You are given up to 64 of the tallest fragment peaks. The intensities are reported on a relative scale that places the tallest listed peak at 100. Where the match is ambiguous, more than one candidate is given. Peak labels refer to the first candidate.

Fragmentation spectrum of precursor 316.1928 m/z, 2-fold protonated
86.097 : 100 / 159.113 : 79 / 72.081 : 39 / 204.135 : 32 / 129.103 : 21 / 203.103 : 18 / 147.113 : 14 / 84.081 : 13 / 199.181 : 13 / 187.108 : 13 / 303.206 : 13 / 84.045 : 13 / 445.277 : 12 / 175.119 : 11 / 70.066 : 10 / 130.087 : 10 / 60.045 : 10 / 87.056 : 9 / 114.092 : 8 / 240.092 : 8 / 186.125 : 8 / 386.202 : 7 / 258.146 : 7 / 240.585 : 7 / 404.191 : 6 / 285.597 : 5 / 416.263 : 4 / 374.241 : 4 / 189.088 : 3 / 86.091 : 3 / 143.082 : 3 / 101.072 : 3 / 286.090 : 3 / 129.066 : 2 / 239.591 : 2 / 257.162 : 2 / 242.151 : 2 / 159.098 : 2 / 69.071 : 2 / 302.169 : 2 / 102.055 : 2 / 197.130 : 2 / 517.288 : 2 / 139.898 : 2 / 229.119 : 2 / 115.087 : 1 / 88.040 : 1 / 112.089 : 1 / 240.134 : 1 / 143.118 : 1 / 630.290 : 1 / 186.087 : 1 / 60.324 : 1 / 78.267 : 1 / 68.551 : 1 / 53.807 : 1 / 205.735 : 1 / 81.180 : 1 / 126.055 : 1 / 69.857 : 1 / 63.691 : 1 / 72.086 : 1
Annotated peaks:
- 147.113: y1 +K
- 204.135: y2 +G
- 303.206: y3 +V
- 374.241: y4 +A
- 445.277: y5 +A
- 187.108: b2 +SV
- 258.146: b3 +A
- 129.103: y1-18
- 130.087: y1-17
- 186.125: y2-18
- 240.134: b3-18
- 60.045: a1
- 159.113: a2
- 115.087: int. AA-28
- 143.082: int. AA
- 242.151: int. VAA
- 72.081: immonium V
- 84.081: immonium K-17
Putative peptide: SVAAVGK - 95%
Mods: none | Chemical formula: C27H50N8O9 | Calculated monoisotopic mass: 630.3701 Da | Precursor error: +1.5 ppm | Share of listed intensity explained: 51% | Cleavages seen: 5 of 6 | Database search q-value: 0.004 | Stretches of unproven order: S1-V2

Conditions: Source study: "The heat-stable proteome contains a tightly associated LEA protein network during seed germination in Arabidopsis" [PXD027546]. The sample originates from Arabidopsis thaliana. Heat-stable protein fraction (95 °C, 10 min); filter-aided urea digestion with trypsin/Lys-C; C18 desalting; nanoLC on a PepMap C18 25 cm column with a 120 min gradient; Q Exactive HF, data-dependent top-10 positive-mode acquisition. Enzyme used for proteolysis: trypsin. These are HCD spectra acquired on Q Exactive HF.